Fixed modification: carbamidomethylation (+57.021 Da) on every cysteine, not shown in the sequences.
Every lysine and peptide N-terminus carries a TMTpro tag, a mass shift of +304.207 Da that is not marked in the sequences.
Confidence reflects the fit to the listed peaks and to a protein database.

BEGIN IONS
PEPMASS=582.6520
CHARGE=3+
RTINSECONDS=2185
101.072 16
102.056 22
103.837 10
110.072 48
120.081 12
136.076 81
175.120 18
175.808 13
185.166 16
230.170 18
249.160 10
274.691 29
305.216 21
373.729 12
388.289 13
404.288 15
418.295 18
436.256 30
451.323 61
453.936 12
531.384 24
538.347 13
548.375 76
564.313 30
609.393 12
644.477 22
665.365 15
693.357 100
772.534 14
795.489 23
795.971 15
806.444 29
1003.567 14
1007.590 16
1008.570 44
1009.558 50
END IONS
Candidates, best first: {"MQELYGGDPK": "firm, 99%"}
PTMs: only the fixed ones | Elemental formula: C65[13C]14H126N14[15N]4O23S | Precursor error: +1.5 ppm | Share of listed intensity explained: 52% | Bond coverage: 6 of 9 | Source protein: 17S U2 SnRNP complex component HTATSF1 (Htatsf1, Q8BGC0) | Position in protein: 18-27 | Species: Mus musculus | Observed mass: 1744.934 Da | Order taken from the database: Y5-D8
Assignments: 101.07 (immonium Q), 102.06 (immonium E), 136.08 (immonium Y), 274.69 (y2++), 305.22 (intact tag), 436.26 (b1), 451.32 (y1), 548.38 (y2), 564.31 (b2), 665.37 (a3), 693.36 (b3), 806.44 (b4)

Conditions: The biological material was derived from Mus musculus. Sample details: material: medial prefrontal cortex. The enzyme used for digestion was trypsin. Instrument of acquisition: Orbitrap Fusion Lumos.